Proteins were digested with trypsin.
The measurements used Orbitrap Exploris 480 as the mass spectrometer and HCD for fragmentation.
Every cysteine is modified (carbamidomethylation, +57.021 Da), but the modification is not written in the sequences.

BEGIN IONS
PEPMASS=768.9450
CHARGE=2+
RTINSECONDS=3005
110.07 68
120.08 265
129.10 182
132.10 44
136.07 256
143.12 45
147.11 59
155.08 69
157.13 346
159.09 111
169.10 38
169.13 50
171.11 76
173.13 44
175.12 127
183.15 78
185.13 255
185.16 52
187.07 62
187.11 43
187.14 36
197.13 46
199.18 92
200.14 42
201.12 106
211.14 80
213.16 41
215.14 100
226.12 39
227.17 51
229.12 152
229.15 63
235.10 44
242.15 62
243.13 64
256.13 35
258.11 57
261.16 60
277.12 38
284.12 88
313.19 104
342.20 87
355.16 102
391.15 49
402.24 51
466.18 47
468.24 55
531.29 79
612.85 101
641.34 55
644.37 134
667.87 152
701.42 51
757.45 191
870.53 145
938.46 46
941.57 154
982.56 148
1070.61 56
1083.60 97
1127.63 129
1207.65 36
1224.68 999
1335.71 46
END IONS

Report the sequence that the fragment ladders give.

For precursor m/z 768.9450 and charge 2+: neutral mass 1535.875 Da.

The y series goes from the C-terminus, and its starting value is water plus a proton (19.018):
y1 175.12: +156.10 = R
y3 402.24: +227.12 = a gap that could be A + R, or L/I + N, or Q + V
y4 531.29: +129.05 = E
y5 644.37: +113.08 = L/I
y6 757.45: +113.08 = L/I
y7 870.53: +113.08 = L/I
y8 941.57: +71.04 = A
y9 1070.61: +129.04 = E
y10 1127.63: +57.02 = G
y11 1224.68: +97.05 = P
Step from the final y ion to the whole peptide (MH+): 312.20 = perhaps R + R

For the b series, read from the N-terminus and start from a proton (1.007):
b2 185.13: +184.12 = a gap that could be A + L/I
b3 313.19: +128.06 = Q

Reading, N- to C-terminus: {184.12}QPGEALLLE{227.12}R (unresolved stretches are given as masses). L stands for leucine or isoleucine, which have the same mass.

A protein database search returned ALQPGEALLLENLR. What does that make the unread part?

AL weighs 184.121, for the gap of 184.12.
NL weighs 227.127, for the gap of 227.12.
Whole peptide: calculated 1535.867 Da, measured 1535.875.

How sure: firm, 99%
Annotated peaks: 155.08 -> int PG, 157.13 -> a_2, 175.12 -> y_1, 185.13 -> b_2, 187.07 -> int GE, 199.18 -> int LL-CO, 215.14 -> int LE-CO, 226.12 -> int QP, 227.17 -> int LL, 242.15 -> int LQ, 243.13 -> int LE, 258.11 -> int GEA, 284.12 -> int PGE, 313.19 -> b_3, 355.16 -> int PGEA, 402.24 -> y_3, 468.24 -> int PGEAL, 531.29 -> y_4, 612.85 -> y_11 2+, 644.37 -> y_5, 667.87 -> y_12-H2O 2+, 757.45 -> y_6, 870.53 -> y_7, 941.57 -> y_8, 1070.61 -> y_9, 1127.63 -> y_10, 1207.65 -> y_11-NH3, 1224.68 -> y_11, 1335.71 -> y_12-NH3